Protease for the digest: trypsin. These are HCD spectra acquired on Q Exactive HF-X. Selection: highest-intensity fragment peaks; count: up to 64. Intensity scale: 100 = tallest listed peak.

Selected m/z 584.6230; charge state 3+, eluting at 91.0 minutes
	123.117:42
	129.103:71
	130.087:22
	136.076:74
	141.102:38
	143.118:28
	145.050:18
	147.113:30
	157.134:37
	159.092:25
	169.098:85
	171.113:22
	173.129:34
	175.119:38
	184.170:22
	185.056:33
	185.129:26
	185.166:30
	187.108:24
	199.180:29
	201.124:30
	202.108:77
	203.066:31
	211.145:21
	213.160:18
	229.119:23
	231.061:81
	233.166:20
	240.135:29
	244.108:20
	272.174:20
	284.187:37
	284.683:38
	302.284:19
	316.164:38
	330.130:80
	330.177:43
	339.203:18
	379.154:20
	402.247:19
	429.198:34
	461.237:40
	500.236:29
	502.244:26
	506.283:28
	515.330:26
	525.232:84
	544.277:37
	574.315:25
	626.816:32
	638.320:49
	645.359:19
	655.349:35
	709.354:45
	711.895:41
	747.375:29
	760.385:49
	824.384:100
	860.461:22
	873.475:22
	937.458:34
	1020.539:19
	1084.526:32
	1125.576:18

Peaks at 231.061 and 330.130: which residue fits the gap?
For a gap of 99.069, the match is valine (V), with residue mass 99.068.

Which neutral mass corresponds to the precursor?
A neutral mass of 1750.847 Da follows from (m/z − 1.00728) × 3.

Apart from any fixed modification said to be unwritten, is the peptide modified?
Yes, modified as follows: oxidation on M14.

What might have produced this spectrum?
DDVVAPAFLDALSM[Oxidation]GSK [99%]

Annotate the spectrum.
129.103  y1-H2O
130.087  y1-NH3
147.113  y1
203.066  a2
231.061  b2
240.135  APA internal
316.164  PAF internal
330.130  b3
339.203  VAPA internal
429.198  b4
461.237  y5-CH4SO
500.236  b5
525.232  y5
544.277  PAFLD internal
574.315  y6-CH4SO
626.816  y12²⁺
638.320  y6
645.359  y7-CH4SO
709.354  y7
760.385  y8-CH4SO
824.384  y8
937.458  y9
1020.539  y10-CH4SO
1084.526  y10